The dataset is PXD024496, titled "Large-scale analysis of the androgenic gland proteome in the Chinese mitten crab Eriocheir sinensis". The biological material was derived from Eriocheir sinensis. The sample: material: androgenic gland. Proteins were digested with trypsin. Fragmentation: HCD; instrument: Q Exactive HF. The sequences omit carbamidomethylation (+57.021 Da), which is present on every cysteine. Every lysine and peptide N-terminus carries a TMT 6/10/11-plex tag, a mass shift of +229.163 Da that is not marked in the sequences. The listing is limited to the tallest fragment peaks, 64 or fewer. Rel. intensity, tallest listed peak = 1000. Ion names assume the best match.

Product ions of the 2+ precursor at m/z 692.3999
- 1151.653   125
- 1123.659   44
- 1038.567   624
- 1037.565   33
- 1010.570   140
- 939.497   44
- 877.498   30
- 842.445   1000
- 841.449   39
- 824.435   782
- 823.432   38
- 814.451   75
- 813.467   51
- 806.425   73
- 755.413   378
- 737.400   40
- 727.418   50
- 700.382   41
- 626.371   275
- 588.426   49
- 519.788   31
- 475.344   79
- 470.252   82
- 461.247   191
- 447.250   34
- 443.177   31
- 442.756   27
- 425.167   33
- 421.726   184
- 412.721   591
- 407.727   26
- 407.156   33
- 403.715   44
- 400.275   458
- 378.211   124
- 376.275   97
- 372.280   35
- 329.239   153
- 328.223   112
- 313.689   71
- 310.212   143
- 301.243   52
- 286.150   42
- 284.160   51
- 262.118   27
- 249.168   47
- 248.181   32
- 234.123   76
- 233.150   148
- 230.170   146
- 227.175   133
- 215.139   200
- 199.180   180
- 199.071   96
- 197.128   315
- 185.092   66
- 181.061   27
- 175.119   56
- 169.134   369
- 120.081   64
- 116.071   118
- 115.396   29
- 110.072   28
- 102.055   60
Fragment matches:
233.150  y2 +LT
329.239  b1 +V
400.275  b2 +A
626.371  b4 +PE
755.413  b5 +E
842.445  b6 +S
939.497  b7 +P
1038.567  b8 +V
1151.653  b9 +L
102.055  y1-H2O
215.139  y2-H2O
328.223  y3-H2O
737.400  b5-H2O
824.435  b6-H2O
301.243  a1
372.280  a2
727.418  a5
814.451  a6
1010.570  a8
1123.659  a9
169.134  int(PV-CO)
185.092  int(SP)
197.128  int(PV)
199.180  int(LL-CO)
227.175  int(LL)
284.160  int(SPV)
310.212  int(PVL)
443.177  int(PEES)
230.170  cleaved tag
Best candidate: VAPEESPVLLT (prob. 0.99)
PTMs: only the fixed ones | Chemical formula: C60[13C]4H107N12[15N]O20 | Theoretical neutral mass: 1382.7860 Da | Backbone bonds with an ion: 8 of 10 | Source protein: Skeletal muscle actin 1 (ActSK1, A0A0B5J9E4) | Precursor neutral mass: 1382.785 Da | Specificity: one end was not made by the enzyme